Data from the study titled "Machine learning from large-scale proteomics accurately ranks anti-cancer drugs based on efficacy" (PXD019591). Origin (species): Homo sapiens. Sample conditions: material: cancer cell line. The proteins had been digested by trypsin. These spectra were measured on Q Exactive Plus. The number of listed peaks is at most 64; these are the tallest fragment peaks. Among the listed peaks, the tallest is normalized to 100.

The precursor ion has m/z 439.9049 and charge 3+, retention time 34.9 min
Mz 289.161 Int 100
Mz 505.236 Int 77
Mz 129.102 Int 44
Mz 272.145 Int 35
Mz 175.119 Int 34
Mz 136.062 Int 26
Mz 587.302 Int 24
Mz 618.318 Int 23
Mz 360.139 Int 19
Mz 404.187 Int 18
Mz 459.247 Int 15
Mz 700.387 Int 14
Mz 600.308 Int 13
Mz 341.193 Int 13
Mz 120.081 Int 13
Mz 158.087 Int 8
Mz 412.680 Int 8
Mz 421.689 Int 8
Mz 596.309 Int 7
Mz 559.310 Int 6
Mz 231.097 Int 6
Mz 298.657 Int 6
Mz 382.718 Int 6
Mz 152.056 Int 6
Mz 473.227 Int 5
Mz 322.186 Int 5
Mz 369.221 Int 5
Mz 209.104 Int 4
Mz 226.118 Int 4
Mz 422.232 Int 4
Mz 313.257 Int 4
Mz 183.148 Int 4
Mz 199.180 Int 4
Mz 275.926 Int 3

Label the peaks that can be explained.
175.119 -> y1, 231.097 -> int. TE, 289.161 -> y2, 360.139 -> int. TEE, 404.187 -> y3, 505.236 -> y4, 559.310 -> a5, 587.302 -> b5, 600.308 -> y5-H2O, 618.318 -> y5, 700.387 -> b6

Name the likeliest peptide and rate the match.
KVTEELLTDNR
Probability correct: 99%

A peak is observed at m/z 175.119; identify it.
The m/z 175.119 peak is y1, meaning the last residue (R), charge 1+.

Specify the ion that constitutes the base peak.
The peak at m/z 289.161 is y2: the last 2 residues (NR), charge 1+.

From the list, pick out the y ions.
y1, y2, y3, y4 and y5.

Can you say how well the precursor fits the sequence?
The error is -0.5 ppm, given a calculated m/z of 439.9051.